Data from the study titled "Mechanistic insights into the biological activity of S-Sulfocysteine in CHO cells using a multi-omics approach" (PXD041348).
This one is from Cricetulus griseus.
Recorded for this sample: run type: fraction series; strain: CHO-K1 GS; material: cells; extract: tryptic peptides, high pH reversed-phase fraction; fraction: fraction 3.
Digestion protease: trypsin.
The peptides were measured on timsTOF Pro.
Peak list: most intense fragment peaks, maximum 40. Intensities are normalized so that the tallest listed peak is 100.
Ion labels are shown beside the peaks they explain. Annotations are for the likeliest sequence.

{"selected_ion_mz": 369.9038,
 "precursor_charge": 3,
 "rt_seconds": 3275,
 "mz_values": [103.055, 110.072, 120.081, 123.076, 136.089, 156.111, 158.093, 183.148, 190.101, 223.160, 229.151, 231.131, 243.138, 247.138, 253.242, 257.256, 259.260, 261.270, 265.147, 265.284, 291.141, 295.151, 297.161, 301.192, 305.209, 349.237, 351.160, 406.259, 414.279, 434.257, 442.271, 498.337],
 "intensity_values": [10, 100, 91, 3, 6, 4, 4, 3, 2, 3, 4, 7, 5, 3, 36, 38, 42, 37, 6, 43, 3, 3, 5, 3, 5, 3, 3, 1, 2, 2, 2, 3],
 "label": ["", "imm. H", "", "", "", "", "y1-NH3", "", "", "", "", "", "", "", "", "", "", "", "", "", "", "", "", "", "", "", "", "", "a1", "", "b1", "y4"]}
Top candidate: [TMTpro]-HAPPLLR
Estimated confidence: high
Chemical formula: C45[13C]7H87N13[15N]2O11; Calculated monoisotopic mass: 1106.6885 Da; Mass error: +1.0 ppm; Intensity explained: 23%; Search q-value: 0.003; Order not shown by the fragments: A2-P3, P4-R7